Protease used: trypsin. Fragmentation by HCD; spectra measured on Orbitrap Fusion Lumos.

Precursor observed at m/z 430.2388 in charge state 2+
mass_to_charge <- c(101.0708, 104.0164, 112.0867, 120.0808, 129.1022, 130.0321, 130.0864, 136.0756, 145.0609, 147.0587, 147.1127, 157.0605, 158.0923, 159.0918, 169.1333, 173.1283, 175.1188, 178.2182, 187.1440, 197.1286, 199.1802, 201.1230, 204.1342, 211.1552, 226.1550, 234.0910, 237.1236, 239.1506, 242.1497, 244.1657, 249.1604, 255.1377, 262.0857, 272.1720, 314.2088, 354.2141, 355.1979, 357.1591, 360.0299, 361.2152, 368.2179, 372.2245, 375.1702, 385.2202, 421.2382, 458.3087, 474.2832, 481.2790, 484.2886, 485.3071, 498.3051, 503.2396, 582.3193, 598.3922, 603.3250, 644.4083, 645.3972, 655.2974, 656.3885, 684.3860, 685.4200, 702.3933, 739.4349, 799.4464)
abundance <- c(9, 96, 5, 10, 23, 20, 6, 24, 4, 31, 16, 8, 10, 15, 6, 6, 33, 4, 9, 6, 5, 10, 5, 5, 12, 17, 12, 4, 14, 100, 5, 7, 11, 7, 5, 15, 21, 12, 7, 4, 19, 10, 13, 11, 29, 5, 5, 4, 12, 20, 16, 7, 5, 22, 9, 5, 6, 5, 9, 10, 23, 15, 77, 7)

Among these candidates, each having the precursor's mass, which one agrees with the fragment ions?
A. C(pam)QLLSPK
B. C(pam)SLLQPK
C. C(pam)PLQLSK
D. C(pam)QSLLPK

Answer: B
Count the b and y ions that match: 3 for A, 8 for B, 2 for C and 3 for D.

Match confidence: 90%
Peak identities:
101.0708 immonium Q
129.1022 y1-H2O
130.0864 y1-NH3
147.0587 a1
147.1127 y1
226.1550 y2-H2O
234.0910 a2
244.1657 y2
262.0857 b2
314.2088 internal SLL
354.2141 y3-H2O
355.1979 y3-NH3
357.1591 b3-H2O
372.2245 y3
375.1702 b3
421.2382 p-H2O²⁺
485.3071 y4
598.3922 y5
685.4200 y6